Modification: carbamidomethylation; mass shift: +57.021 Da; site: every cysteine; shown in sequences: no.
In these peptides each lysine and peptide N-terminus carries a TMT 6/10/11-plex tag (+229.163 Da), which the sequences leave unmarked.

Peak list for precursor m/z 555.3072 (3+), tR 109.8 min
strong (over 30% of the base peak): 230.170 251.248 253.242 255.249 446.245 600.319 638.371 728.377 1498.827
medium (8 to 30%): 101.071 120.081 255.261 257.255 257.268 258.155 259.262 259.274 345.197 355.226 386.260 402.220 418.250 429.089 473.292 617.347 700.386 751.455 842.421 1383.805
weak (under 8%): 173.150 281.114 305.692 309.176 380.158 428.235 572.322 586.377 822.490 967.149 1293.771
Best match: DTPGQNALKDF
ID confidence: almost certain
Calculated mass: 1662.8983 Da
Matched intensity: 60%
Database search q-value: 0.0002
Protein: Glutathione S-transferase rho (A0A3Q2E7J5)
Position in protein: 258-268
Measured neutral mass: 1662.900 Da
Stretches of unproven order: P3-G4
Fragment matches: {"101.071": "imm(Q)", "120.081": "imm(F)", "230.170": "whole tag", "281.114": "y2", "345.197": "b1", "418.250": "a2", "428.235": "b2-H2O", "446.245": "b2", "473.292": "int(KD)", "572.322": "a4", "586.377": "int(LKD)", "600.319": "b4", "638.371": "y3", "700.386": "a5", "728.377": "b5", "751.455": "y4", "822.490": "y5", "842.421": "b6", "1383.805": "b9", "1498.827": "b10"}

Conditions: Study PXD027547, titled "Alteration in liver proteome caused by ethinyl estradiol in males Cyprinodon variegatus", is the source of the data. Sampled organism(s): Cyprinodon variegatus. The sample: run type: fraction series; material: liver; sex: male; TMT mix: 5 ethinyl estradiol 100 ng/L pools and 5 solvent control (DMSO) pools; time: 7 days exposure. The protein sample was treated with trypsin for digestion. Measured on LTQ Orbitrap Elite.